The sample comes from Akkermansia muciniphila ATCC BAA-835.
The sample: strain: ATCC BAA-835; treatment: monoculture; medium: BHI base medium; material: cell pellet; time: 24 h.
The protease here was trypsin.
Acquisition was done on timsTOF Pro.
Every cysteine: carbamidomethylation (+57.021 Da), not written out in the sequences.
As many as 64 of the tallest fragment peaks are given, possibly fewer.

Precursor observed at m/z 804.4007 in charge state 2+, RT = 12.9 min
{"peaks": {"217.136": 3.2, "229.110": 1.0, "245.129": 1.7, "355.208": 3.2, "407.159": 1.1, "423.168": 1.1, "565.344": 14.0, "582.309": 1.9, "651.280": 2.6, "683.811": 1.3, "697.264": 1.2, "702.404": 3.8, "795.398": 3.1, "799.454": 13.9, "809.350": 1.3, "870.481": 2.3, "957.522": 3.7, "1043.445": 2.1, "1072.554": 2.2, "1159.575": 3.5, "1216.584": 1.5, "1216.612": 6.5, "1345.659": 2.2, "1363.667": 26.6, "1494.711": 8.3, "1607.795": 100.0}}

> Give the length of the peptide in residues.
Length: 15 residues.

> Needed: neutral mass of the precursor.
In daltons, 1606.787, from (m/z − 1.00728) × 2.

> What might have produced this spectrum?
LMFGSDSAPHPIHAK, near certain

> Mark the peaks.
217.136 (a2), 245.129 (b2), 355.208 (y3), 423.168 (internal MFGS), 565.344 (y5), 582.309 (internal PHPIH), 651.280 (b6), 702.404 (y6), 795.398 (p-H2O(2+)), 799.454 (y7), 809.350 (b8), 870.481 (y8), 957.522 (y9), 1043.445 (b10), 1072.554 (y10), 1159.575 (y11), 1216.612 (y12), 1345.659 (y13-H2O), 1363.667 (y13), 1494.711 (y14), 1607.795 (p)

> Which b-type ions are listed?
b2, b6, b8 and b10.

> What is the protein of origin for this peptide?
Dihydroorotase (pyrC, B2UP66), residues 232 to 246.

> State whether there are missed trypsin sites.
Zero missed sites.